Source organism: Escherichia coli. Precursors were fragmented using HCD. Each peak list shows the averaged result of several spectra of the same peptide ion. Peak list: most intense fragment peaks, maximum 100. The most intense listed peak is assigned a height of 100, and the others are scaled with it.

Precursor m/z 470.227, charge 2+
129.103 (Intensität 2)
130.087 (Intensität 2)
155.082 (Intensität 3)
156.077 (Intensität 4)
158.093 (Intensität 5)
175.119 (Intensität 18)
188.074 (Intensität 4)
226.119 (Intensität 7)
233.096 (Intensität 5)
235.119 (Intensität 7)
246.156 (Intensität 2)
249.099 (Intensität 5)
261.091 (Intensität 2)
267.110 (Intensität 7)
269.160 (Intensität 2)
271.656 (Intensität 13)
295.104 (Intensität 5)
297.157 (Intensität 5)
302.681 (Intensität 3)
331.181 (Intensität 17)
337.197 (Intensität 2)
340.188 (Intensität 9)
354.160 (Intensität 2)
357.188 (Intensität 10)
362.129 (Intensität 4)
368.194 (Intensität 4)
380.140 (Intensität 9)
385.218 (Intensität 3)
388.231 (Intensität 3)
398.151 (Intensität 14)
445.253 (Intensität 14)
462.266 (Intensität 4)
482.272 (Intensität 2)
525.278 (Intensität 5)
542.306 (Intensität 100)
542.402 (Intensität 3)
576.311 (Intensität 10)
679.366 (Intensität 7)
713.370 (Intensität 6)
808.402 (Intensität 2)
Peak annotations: y_1 +R = 175.12; y_2 +A = 246.16; y_4 +AA = 388.23; y_5 +G = 445.25; y_6 +P = 542.31; y_6(2+) = 271.66; y_7 +H = 679.37; y_7(2+) = 340.19; y_8 +E = 808.40; b_2 +ME = 261.09; b_3 +H = 398.15; y_1-NH3 = 158.09; y_6-NH3 = 525.28; b_3-H2O = 380.14; a_2 = 233.10; int. PG = 155.08; int. PGA = 226.12; int. HP = 235.12; int. EH-H2O = 249.10; int. EH = 267.11; int. PGAA = 297.16; int. PGAAA = 368.19
Putative IDs:
1. MEHPGAAAR | very strong, 99%
Formula: C38H62N14O12S | Explained intensity: 74% | Backbone bonds with an ion: 7 of 8 | Protein: Large ribosomal subunit protein uL10 (rplJ, P0A7J3) | Protein positions: 86-94